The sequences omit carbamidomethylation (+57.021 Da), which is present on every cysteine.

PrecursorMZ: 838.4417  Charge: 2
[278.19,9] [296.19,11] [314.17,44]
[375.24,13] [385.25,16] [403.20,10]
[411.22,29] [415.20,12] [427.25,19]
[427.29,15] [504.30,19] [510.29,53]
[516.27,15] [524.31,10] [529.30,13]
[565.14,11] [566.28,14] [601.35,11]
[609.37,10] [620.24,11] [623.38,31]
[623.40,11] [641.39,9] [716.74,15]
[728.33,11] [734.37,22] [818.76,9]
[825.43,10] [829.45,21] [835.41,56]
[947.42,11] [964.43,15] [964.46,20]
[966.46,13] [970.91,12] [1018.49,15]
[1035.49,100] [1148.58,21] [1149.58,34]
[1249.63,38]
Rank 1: DVVLTIAETCAQISR
Chance of being right: 99%
Precursor error: +4.6 ppm
Share of listed intensity explained: 57%
Source protein: Fructose-1,6-bisphosphatase class 1 (fbp, Q9A8G9)
Organism: Caulobacter vibrioides
Peaks accounted for:
[278.19,9] [?] [296.19,11] [?] [314.17,44] [b3]
[375.24,13] [y3] [385.25,16] [?] [403.20,10] [?]
[411.22,29] [?] [415.20,12] [?] [427.25,19] [b4]
[427.29,15] [int VLTI] [504.30,19] [?] [510.29,53] [b5-H2O]
[516.27,15] [?] [524.31,10] [?] [529.30,13] [?]
[565.14,11] [?] [566.28,14] [y10-NH3 2+] [601.35,11] [?]
[609.37,10] [?] [620.24,11] [?] [623.38,31] [b6-H2O]
[623.40,11] [?] [641.39,9] [b6] [716.74,15] [?]
[728.33,11] [?] [734.37,22] [y6] [818.76,9] [?]
[825.43,10] [?] [829.45,21] [?] [835.41,56] [y7]
[947.42,11] [y8-NH3] [964.43,15] [?] [964.46,20] [y8]
[966.46,13] [?] [970.91,12] [?] [1018.49,15] [?]
[1035.49,100] [y9] [1148.58,21] [y10] [1149.58,34] [?]
[1249.63,38] [y11]

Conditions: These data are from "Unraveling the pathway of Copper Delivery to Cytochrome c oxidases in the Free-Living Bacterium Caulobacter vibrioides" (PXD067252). The biological material was derived from Caulobacter vibrioides NA1000. Conditions of this sample: strain: NA1000; material: whole cells. Protein cleavage by trypsin. The data come from timsTOF Pro.